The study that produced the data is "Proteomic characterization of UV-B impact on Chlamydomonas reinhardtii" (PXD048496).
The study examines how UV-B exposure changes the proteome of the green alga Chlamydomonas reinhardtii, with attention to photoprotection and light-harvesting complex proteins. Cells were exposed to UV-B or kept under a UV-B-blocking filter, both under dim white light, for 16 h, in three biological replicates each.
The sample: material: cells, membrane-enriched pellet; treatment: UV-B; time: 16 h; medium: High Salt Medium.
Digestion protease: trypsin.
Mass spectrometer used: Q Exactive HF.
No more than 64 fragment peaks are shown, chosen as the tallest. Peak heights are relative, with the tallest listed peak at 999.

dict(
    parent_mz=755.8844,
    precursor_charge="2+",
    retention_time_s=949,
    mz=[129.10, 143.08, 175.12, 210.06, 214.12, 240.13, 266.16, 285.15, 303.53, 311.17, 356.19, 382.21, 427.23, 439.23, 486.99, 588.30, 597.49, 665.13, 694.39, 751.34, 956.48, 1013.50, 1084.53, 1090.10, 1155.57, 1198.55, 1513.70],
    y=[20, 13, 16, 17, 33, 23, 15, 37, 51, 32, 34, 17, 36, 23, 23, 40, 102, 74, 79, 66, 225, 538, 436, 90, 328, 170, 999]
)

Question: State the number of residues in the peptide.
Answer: The peptide has 18 residues.

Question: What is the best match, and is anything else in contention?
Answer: AAAAAAAGPAAEAEAAAR
Probability: 99%

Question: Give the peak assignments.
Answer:
143.08	b2
175.12	y1
214.12	b3
240.13	PAA internal
285.15	b4
356.19	b5
427.23	b6
588.30	y6
956.48	y10
1013.50	y11
1084.53	y12
1155.57	y13

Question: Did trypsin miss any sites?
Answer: There are none.